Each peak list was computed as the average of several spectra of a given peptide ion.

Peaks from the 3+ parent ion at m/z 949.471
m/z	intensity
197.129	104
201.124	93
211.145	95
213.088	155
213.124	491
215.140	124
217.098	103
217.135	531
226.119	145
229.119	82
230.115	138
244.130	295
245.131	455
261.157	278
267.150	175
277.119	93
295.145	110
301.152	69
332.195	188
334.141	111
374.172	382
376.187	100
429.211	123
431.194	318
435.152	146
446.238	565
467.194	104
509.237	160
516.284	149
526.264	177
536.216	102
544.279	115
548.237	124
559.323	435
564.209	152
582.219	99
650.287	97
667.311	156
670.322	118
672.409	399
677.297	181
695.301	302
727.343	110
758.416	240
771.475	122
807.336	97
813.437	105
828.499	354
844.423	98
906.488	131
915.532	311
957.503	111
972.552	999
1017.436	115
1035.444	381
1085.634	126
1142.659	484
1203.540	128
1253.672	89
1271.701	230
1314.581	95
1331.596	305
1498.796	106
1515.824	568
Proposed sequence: FFGDDLPDQPAQPFEGLGSGVIINANK
ID confidence: 99%
PTMs: none; Formula: C129H192N32O41; Share of listed intensity explained: 84%
Peak assignments: 972.552: y10; 1515.824: y15; 446.238: y4; 217.135: internal-PF-CO; 1142.659: y12; 245.131: internal-PF; 559.323: y5; 672.409: y6; 374.172: internal-PFE; 1035.444: b9; 828.499: y8; 431.194: internal-PFEG; 915.532: y9; 1331.596: b12; 695.301: b6; 244.130: y2-NH3; 261.157: y2; 758.416: y15 2+; 1271.701: y13; 332.195: y3; 677.297: b6-H2O; 267.150: a2; 509.237: internal-PDQPA; 667.311: a6; 213.088: internal-PD; 564.209: b5-H2O; 435.152: internal-FGDD; 226.119: internal-QP; 906.488: y18 2+; 1203.540: b11; 1085.634: y11; 429.211: y4-NH3; 771.475: y7; 670.322: internal-PAQPFE; 544.279: internal-PFEGL; 1017.436: b9-H2O; 334.141: internal-FEG; 295.145: b2; 1498.796: y15-NH3; 813.437: y16-H2O 2+; 467.194: b4; 582.219: b5; 211.145: internal-LP; 1314.581: b12-NH3; 201.124: internal-DL-CO; 277.119: internal-FE; 229.119: internal-DL; 301.152: internal-GSGV

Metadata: Sampled organism(s): Escherichia coli. Dissociation method: HCD.